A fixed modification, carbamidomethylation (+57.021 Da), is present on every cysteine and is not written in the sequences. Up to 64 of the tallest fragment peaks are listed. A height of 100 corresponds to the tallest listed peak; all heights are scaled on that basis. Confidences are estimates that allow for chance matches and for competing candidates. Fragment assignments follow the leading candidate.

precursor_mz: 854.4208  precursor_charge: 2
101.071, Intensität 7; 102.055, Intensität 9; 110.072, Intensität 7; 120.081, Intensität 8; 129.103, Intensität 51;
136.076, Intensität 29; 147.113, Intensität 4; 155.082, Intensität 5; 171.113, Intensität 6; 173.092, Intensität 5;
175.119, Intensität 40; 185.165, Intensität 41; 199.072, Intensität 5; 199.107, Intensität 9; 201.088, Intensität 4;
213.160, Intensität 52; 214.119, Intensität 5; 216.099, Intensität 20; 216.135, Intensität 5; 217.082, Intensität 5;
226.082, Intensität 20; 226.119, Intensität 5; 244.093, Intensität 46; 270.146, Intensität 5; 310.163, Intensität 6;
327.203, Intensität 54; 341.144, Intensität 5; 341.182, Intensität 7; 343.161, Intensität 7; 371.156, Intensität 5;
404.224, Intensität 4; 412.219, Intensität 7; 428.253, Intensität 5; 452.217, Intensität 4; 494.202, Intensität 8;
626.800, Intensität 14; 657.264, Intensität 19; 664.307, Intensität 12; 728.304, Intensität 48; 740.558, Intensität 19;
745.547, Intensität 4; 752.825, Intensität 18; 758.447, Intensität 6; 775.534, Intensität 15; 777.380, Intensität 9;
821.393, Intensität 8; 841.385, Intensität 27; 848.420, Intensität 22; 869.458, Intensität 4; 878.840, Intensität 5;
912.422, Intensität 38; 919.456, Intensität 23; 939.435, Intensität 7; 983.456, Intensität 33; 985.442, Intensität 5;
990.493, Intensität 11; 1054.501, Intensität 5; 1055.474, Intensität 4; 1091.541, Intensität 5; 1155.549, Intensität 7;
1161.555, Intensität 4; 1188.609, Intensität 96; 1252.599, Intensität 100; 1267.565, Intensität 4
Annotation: 175.119 -> y1, 494.202 -> y4, 657.264 -> y5, 728.304 -> y6, 841.385 -> y7, 912.422 -> y8, 983.456 -> y9, 1054.501 -> y10, 1155.549 -> y11, 1252.599 -> y12, 626.800 -> y12(2+), 213.160 -> b2, 327.203 -> b3, 664.307 -> y6-64, 848.420 -> y8-64, 1091.541 -> y11-64, 185.165 -> a2, 155.082 -> int TA-18, 171.113 -> int PT-28, 173.092 -> int TA, 199.107 -> int PT, 214.119 -> int VN, 216.099 -> int NE-28, 226.082 -> int NE-18, 244.093 -> int NE, 270.146 -> int PTA, 341.144 -> int NEP, 341.182 -> int PTAA, 343.161 -> int VNE, 412.219 -> int PTAAA, 102.055 -> imm(E), 136.076 -> imm(Y)
Best candidate: IVNEPTAAAIAYGM(ox)DR
ID confidence: almost certain, 99%
Modified residues: oxidation on M14 | Calculated mass: 1706.8298 Da | Precursor mass error: -1.6 ppm | From protein: Heat shock 70 kDa protein, putative (Tb07.29K4.620, Q57VR7) | Taxon: Trypanosoma brucei | Precursor neutral mass: 1706.827 Da | Residues the ladder does not order: I1-V2, G13-D15

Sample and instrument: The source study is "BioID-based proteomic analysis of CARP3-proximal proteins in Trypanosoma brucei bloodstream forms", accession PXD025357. Biological source: Trypanosoma brucei. Sample conditions: material: cells; time: bloodstream form. Enzyme: trypsin. The instrument was Q Exactive. Fragments with a clear isotope pattern were recalculated as singly charged ions.